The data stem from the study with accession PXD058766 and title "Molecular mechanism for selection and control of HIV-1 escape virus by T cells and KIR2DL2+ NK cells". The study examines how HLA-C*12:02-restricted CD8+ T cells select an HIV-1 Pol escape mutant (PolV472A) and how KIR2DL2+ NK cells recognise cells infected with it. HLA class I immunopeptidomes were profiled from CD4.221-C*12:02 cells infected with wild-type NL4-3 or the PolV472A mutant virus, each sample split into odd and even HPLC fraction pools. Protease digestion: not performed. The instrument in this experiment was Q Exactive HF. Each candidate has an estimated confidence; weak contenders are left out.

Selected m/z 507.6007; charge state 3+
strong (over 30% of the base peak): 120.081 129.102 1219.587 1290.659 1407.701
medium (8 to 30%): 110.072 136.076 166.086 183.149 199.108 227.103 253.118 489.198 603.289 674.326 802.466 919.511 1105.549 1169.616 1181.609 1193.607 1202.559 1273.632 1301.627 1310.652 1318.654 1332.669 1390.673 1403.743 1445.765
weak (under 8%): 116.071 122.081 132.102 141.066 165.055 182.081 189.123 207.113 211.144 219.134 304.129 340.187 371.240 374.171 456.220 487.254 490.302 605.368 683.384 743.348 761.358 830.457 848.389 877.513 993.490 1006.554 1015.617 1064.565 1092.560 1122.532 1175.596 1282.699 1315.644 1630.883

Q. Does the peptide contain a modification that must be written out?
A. The answer is no.

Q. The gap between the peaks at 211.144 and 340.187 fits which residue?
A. The match is glutamate (E): gap 129.043, residue mass 129.043.

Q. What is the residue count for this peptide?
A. 13 amino acid residues.

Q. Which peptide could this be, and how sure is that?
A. LPEFDGKRFQNVA 99%

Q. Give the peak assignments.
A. 1407.701 (y12), 120.081 (F immonium), 1332.669 (b11), 1310.652 (y11), 489.198 (internal PEFD), 1181.609 (y10), 919.511 (y8), 1390.673 (y12-NH3), 183.149 (a2), 211.144 (b2), 487.254 (b4), 1315.644 (b11-NH3), 374.171 (internal PEF), 189.123 (y2), 340.187 (b3)

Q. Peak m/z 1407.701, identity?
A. The ion y12 gives the peak at m/z 1407.701; it corresponds to the last 12 residues (PEFDGKRFQNVA), charge 1+.

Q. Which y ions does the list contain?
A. y2, y8, y10, y11 and y12.

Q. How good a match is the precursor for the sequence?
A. Expected m/z 507.6001; deviation +1.3 ppm.